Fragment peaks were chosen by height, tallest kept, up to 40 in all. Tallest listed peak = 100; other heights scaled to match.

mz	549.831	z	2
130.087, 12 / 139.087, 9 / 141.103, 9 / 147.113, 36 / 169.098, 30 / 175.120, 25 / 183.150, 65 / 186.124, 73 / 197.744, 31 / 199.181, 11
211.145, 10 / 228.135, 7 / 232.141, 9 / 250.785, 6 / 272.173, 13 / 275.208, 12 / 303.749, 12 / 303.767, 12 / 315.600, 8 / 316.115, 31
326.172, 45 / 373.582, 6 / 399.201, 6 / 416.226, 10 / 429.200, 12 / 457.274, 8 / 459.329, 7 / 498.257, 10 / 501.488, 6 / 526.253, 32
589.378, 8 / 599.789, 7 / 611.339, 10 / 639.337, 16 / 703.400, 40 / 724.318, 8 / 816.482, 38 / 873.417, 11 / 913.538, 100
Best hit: GKPLDEALKK [confident, 99%]
Modifications: none
Monoisotopic mass: 1097.6445 Da
Backbone bonds with an ion: 6 of 9
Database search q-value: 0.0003
Observed mass: 1097.647 Da
Order not fixed by the main ion series: G1-K2, D5-E6, A7-L8
Annotation: {"y1-NH3": 130.09, "y1": 147.11, "b2-NH3": 169.10, "int(PL-CO)": 183.15, "b2": 186.12, "int(PL)": 211.15, "y2": 275.21, "int(DEA)": 316.12, "int(PLD)": 326.17, "int(LDEA)": 429.20, "y8++": 457.27, "y4": 459.33, "int(PLDEA)": 526.25, "int(PLDEAL)": 639.34, "y6": 703.40, "y7": 816.48, "y8": 913.54}

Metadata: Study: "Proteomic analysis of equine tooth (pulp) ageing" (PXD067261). The origin of the sample is Equus caballus. Conditions of this sample: material: dental pulp of cheek tooth; extract: guanidine hydrochloride extract. Protease: trypsin. For these measurements the instrument was Q Exactive HF.